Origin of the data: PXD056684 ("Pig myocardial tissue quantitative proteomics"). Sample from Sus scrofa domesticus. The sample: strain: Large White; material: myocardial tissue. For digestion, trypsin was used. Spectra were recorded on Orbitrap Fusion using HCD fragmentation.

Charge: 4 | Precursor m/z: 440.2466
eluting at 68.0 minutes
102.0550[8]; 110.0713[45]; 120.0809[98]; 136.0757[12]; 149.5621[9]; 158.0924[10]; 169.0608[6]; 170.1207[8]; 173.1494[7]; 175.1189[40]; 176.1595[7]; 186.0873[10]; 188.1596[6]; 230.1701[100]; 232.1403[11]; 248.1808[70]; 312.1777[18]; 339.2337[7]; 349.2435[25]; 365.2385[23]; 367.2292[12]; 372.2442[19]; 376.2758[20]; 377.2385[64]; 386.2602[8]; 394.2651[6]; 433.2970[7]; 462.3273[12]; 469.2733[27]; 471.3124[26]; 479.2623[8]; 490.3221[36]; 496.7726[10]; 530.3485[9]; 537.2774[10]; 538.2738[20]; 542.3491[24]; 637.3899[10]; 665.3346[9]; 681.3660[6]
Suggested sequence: (tmt)-FIFEGQIRPEHR
Conf.: confident, 99%
Modified residues: a TMT 6/10/11-plex tag on the N-terminus; Molecular formula: C78[13C]4H125N22[15N]O20; Bond coverage: 7 of 11; Observed mass: 1756.957 Da; Order not fixed by the main ion series: G5-R8, P9-E10
Annotation:
- 102.0550: immonium E
- 110.0713: immonium H
- 120.0809: immonium F
- 158.0924: y1-17
- 175.1189: y1
- 186.0873: internal GQ
- 230.1701: intact tag
- 312.1777: y2
- 349.2435: a1
- 377.2385: b1
- 462.3273: a2
- 490.3221: b2
- 496.7726: y8(2+)
- 538.2738: y4
- 637.3899: b3